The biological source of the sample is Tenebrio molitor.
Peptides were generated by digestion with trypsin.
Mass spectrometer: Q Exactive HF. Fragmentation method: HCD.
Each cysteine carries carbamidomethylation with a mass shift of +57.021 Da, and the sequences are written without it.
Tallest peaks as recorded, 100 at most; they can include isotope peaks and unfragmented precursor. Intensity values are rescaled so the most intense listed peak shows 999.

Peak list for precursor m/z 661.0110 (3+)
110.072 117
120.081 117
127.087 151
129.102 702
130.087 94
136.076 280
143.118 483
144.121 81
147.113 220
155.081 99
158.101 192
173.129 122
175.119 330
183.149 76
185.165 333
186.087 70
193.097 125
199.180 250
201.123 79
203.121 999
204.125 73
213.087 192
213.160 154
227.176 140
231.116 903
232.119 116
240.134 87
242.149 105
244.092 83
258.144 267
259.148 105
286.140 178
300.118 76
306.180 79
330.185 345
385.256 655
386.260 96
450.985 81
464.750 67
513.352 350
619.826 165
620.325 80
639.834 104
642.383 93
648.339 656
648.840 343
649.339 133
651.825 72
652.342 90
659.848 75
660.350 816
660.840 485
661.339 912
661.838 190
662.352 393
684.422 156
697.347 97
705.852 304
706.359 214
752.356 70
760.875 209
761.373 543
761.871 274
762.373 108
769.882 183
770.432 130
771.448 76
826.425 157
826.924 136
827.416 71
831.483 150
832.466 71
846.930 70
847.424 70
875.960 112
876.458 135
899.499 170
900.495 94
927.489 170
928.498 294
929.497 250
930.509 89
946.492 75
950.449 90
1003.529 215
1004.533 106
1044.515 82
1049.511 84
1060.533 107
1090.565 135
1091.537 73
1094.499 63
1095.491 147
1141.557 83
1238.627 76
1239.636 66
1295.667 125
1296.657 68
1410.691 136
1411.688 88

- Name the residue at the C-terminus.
  Arginine [R].

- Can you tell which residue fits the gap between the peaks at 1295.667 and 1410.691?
  gap=115.024; residue=aspartate (D); residue mass=115.027

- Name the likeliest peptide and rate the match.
  MVVIQDGPNQEQEKPLR, 99%

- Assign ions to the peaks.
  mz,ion
175.119,y1
385.256,y3
513.352,y4
642.383,y5
899.499,y7
619.826,y10^2
1295.667,y11
648.339,y11^2
1410.691,y12
705.852,y12^2
769.882,y13^2
826.425,y14^2
875.960,y15^2
231.116,b2
330.185,b3
639.834,y11-NH3^2
697.347,y12-NH3^2
760.875,y13-H2O^2
761.373,y13-NH3^2
203.121,a2
127.087,internal-GP-CO
155.081,internal-GP
185.165,internal-VI-CO
213.160,internal-VI
240.134,internal-EK-H2O
242.149,internal-IQ
244.092,internal-QD
258.144,internal-EK
204.125,a2+i
232.119,b2+i
259.148,internal-EK+i
386.260,y3+i
620.325,y10^2+i
648.840,y11^2+i
649.339,y11^2+2i
706.359,y12^2+i
761.871,y13-NH3^2+i
762.373,y13-NH3^2+2i
826.924,y14^2+i
876.458,y15^2+i
900.495,y7+i
1411.688,y12+i

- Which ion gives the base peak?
  The m/z 203.121 peak is a2, meaning the first 2 residues (MV), charge 1+, minus CO.

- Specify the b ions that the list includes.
  b2 and b3.

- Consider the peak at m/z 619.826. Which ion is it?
  Identity of m/z 619.826: y10^2 - the last 10 residues (PNQEQEKPLR), charge 2+.

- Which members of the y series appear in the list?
  y1, y3, y4, y5, y7, y10, y11, y12, y13, y14 and y15.